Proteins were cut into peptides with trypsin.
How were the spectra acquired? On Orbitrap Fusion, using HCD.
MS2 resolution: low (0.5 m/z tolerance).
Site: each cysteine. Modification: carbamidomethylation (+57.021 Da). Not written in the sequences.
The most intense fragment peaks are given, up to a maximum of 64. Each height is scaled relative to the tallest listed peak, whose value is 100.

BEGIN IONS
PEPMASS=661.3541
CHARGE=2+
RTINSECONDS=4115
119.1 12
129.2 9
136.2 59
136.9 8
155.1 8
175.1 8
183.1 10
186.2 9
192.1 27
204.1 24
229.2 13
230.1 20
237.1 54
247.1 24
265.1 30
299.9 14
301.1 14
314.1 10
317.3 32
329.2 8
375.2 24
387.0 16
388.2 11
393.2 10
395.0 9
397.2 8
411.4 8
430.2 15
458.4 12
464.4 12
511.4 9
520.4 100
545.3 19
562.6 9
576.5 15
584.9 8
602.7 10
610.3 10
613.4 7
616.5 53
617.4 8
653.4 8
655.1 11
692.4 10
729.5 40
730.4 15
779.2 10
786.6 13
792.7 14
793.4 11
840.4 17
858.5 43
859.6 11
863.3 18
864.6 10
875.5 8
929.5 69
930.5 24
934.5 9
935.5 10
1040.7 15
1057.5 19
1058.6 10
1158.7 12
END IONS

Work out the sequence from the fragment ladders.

The precursor ion at m/z 661.3541 carries charge 2+, so its neutral mass is 1320.694 Da.

From the C-terminus, the y series, with water plus one proton (19.018) as its origin:
y2 204.1: +185.1 = perhaps A + N, or G + K/Q (order unknown)
y3 317.3: +113.2 = L/I
y4 430.2: +112.9 = L/I
y5 545.3: +115.1 = D
y6 616.5: +71.2 = A
y7 729.5: +113.0 = L/I
y8 858.5: +129.0 = E
y9 929.5: +71.0 = A
y10 1057.5: +128.0 = K/Q
y11 1158.7: +101.2 = T
From the last y ion to the whole peptide (MH+): 163.0 = Y

Starting from a proton (1.007), the b series reads from the N-terminus:
b2 265.1: +264.1 = perhaps T + Y (order unknown)
b3 393.2: +128.1 = K/Q

Reading, N- to C-terminus: YT(K/Q)AELADLL[gap 185.1] (unresolved stretches are given as masses). L = Leu or Ile.

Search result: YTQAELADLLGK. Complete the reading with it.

- GK: calculated 185.116, observed 185.1
The whole peptide comes to 1320.693 Da, against 1320.694 measured.

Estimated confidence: 99%
Fragment ions: 204.1 -> y2, 317.3 -> y3, 430.2 -> y4, 545.3 -> y5, 616.5 -> y6, 729.5 -> y7, 858.5 -> y8, 929.5 -> y9, 1057.5 -> y10, 1158.7 -> y11, 265.1 -> b2, 393.2 -> b3, 186.2 -> y2-18, 840.4 -> y8-18, 520.4 -> y10-18^2, 247.1 -> b2-18, 375.2 -> b3-18, 875.5 -> b8-17, 237.1 -> a2, 617.4 -> y6+i, 730.4 -> y7+i, 859.6 -> y8+i, 930.5 -> y9+i, 1058.6 -> y10+i